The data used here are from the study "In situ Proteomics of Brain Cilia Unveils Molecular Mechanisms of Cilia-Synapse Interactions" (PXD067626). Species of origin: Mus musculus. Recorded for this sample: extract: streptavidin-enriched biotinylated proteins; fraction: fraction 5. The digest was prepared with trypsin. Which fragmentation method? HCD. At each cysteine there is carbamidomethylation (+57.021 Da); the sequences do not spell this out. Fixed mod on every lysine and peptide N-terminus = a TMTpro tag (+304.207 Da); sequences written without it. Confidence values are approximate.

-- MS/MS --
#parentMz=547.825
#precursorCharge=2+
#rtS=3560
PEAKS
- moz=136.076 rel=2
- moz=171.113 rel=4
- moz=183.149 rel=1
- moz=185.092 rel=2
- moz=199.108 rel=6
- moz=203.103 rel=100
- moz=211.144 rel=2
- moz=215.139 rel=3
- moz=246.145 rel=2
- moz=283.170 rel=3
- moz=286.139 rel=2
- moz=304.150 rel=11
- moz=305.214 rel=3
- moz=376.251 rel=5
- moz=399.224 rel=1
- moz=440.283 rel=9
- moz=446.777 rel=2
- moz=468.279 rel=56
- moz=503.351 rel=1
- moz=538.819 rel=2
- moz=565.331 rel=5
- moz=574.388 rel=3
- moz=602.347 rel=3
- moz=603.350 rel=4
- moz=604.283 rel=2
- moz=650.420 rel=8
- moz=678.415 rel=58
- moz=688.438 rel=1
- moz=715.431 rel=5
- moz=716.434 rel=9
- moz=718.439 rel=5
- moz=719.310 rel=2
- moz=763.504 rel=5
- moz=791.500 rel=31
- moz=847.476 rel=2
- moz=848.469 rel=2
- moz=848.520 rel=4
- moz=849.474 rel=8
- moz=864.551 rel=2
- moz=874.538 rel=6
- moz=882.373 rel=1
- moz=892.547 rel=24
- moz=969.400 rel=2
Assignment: YPIITPS [firm, 98%]
Modifications: only the fixed ones
Chemical formula: C46[13C]7H84N8[15N]2O14
Theoretical neutral mass: 1093.6344 Da
Explained intensity: 84%
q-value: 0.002
Measured neutral mass: 1093.635 Da
Identified fragments:
- imm Y, 136.076
- internal TP-CO, 171.113
- internal PI-CO, 183.149
- y2-H2O, 185.092
- internal TP, 199.108
- y2, 203.103
- internal PI, 211.144
- internal IT, 215.139
- y3-H2O, 286.139
- y3, 304.150
- intact tag, 305.214
- y4-H2O, 399.224
- a1, 440.283
- b1, 468.279
- p-H2O²⁺, 538.819
- b2, 565.331
- a3, 650.420
- b3, 678.415
- a4, 763.504
- b4, 791.500
- a5, 864.551
- b5-H2O, 874.538
- b5, 892.547